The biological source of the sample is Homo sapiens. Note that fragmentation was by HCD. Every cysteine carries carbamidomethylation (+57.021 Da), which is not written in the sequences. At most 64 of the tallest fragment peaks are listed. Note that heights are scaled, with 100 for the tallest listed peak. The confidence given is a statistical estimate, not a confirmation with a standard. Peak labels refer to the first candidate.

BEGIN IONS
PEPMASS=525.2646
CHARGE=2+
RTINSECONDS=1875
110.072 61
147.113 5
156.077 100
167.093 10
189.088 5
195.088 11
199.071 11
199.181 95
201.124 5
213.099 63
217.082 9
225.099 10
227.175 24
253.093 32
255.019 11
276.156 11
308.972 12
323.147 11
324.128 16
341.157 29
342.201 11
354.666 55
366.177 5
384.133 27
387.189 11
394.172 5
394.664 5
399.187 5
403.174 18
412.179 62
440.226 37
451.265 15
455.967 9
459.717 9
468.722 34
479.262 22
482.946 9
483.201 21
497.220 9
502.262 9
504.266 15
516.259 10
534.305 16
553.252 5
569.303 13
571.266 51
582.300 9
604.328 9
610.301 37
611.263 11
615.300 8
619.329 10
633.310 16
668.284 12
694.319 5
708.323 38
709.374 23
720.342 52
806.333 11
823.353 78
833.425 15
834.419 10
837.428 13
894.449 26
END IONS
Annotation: [(156.077, "y(1)"), (213.099, "y(2)"), (341.157, "y(3)"), (440.226, "y(4)"), (571.266, "y(5)"), (708.323, "y(6)"), (354.666, "y(6)++"), (823.353, "y(7)"), (412.179, "y(7)++"), (468.722, "y(8)++"), (227.175, "b(2)"), (342.201, "b(3)"), (479.262, "b(4)"), (610.301, "b(5)"), (709.374, "b(6)"), (837.428, "b(7)"), (894.449, "b(8)"), (195.088, "y(2)-H2O"), (323.147, "y(3)-H2O"), (324.128, "y(3)-NH3"), (806.333, "y(7)-NH3"), (403.174, "y(7)-H2O++"), (459.717, "y(8)-H2O++"), (199.181, "a(2)"), (451.265, "a(4)"), (516.259, "parent-H2O++"), (225.099, "internal-DH-CO"), (253.093, "internal-DH"), (366.177, "internal-IDH"), (384.133, "internal-DHM"), (483.201, "internal-DHMV"), (497.220, "internal-IDHM"), (110.072, "imm(H)")]
Call: LIDHMVQGH
How sure: confident, 99%
Elemental formula: C45H72N14O13S
Calculated mass: 1048.5124 Da
Precursor mass error: +2.1 ppm
Bonds covered: 8 of 8
Organism: Homo sapiens
Neutral mass: 1048.515 Da